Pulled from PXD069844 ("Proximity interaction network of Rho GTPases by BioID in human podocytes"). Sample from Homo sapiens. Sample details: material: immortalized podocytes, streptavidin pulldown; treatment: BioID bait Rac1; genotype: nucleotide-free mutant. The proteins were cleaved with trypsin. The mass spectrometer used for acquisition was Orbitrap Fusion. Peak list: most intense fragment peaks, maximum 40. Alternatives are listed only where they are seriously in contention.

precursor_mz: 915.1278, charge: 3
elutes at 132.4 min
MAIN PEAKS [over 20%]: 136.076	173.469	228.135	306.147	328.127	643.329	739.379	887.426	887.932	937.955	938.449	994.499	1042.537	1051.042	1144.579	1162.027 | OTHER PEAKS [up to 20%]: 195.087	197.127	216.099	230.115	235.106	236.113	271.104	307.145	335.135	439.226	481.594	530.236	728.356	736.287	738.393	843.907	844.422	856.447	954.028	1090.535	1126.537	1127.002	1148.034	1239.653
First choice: INTQWLLTSGTTEANAWKSTLVGHD, 90%
Mods: none; Formula: C121H187N33O40; Calculated mass: 2742.3613 Da; Mass error: +0.1 ppm; Backbone bonds with an ion: 11 of 24; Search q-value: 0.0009; Measured neutral mass: 2742.362 Da; Cleavage: one end was not made by the enzyme
Matched peaks:
y2: 271.10
y3: 328.13
y7: 728.36
y8: 856.45
y9: 1042.54
y16²⁺: 843.91
y17²⁺: 887.43
y18²⁺: 937.96
y19²⁺: 994.50
y20²⁺: 1051.04
b2: 228.14
b5: 643.33
b4-H2O: 439.23
b6-H2O: 738.39
b6-NH3: 739.38
int. NTQW: 530.24
y18²⁺ isotope: 938.45